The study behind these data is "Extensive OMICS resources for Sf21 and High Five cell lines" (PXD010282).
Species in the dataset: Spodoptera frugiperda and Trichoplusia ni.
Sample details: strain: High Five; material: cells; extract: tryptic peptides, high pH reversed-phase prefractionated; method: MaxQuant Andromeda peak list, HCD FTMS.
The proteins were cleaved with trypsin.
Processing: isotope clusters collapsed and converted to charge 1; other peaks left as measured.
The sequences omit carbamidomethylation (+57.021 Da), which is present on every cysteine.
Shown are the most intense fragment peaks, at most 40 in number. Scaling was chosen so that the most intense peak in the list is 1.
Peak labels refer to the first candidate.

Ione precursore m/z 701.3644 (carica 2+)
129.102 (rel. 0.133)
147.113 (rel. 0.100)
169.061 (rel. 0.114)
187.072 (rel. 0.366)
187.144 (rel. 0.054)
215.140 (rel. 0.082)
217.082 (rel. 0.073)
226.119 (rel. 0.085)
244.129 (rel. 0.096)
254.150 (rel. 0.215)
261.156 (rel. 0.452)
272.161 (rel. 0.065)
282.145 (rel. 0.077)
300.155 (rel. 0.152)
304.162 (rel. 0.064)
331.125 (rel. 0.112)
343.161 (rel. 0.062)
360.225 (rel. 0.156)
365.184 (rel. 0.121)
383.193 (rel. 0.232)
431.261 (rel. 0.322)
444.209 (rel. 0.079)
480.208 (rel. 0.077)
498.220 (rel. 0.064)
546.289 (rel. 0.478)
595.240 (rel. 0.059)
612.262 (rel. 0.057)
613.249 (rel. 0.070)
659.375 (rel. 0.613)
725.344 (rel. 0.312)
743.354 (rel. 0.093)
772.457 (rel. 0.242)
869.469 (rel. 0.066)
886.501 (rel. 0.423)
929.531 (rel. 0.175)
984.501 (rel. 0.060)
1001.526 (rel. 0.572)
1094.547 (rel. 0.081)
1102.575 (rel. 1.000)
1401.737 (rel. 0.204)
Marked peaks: {"y1": 147.11, "y2": 261.16, "y3": 360.23, "y4": 431.26, "y5": 546.29, "y6": 659.38, "y7": 772.46, "y8": 886.50, "y9": 1001.53, "y10": 1102.58, "b2": 187.07, "b3": 300.16, "b7": 743.35, "y1-H2O": 129.10, "y2-NH3": 244.13, "y8-NH3": 869.47, "y9-NH3": 984.50, "b2-H2O": 169.06, "b3-H2O": 282.15, "b4-H2O": 383.19, "b5-H2O": 498.22, "b6-H2O": 612.26, "b6-NH3": 613.25, "b7-H2O": 725.34, "a3": 272.16, "int(IT-CO)": 187.14, "int(IT)": 215.14, "int(TD)": 217.08, "int(TDN)": 331.13, "int(DNL)": 343.16, "int(ITDN)": 444.21}
Candidate sequences:
- EGITDNLLDAVNK	0.99
Mods: none
Molecular formula: C59H100N16O23
Precursor mass error: -0.3 ppm
Backbone bonds with an ion: 11 of 12
From protein: Uncharacterized protein LOC113494126 isoform X1 (LOC113494126, A0A7E5VIJ3)
Species: Trichoplusia ni
Precursor neutral mass: 1400.714 Da